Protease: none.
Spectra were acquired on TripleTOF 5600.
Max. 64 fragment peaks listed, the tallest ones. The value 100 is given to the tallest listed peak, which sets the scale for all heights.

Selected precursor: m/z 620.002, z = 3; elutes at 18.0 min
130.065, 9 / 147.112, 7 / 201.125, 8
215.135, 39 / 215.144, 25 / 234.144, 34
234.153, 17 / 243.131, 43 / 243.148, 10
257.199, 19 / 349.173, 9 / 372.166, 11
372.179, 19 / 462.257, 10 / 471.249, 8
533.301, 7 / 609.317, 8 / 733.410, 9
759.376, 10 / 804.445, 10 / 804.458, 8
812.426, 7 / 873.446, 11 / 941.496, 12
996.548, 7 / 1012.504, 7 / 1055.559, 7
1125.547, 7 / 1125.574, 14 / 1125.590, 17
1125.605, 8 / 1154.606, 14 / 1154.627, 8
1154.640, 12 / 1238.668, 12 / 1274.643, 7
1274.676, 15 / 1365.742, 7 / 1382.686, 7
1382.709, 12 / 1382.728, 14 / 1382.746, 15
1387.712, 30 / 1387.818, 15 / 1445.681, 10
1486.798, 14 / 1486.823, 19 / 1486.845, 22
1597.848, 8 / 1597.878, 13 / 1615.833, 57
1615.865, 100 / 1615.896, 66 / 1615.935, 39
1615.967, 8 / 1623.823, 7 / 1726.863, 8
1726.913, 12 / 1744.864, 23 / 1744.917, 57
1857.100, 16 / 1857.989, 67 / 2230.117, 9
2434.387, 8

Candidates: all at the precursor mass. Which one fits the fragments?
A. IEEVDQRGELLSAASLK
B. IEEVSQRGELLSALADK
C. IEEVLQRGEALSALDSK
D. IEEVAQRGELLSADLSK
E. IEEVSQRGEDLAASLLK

C

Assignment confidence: very high, 99%
Identified fragments: 147.112 = y_1; 215.135 = a_2; 234.144 = y_2; 243.131 = b_2; 349.173 = y_3; 372.179 = b_3; 462.257 = y_4; 471.249 = b_4; 533.301 = y_5; 733.410 = y_7; 804.445 = y_8; 1125.590 = b_10; 1238.668 = b_11; 1274.676 = y_12; 1486.823 = y_14; 1597.848 = y_15-H2O; 1615.865 = y_15; 1726.913 = y_16-H2O; 1744.917 = y_16; 1857.989 = precursor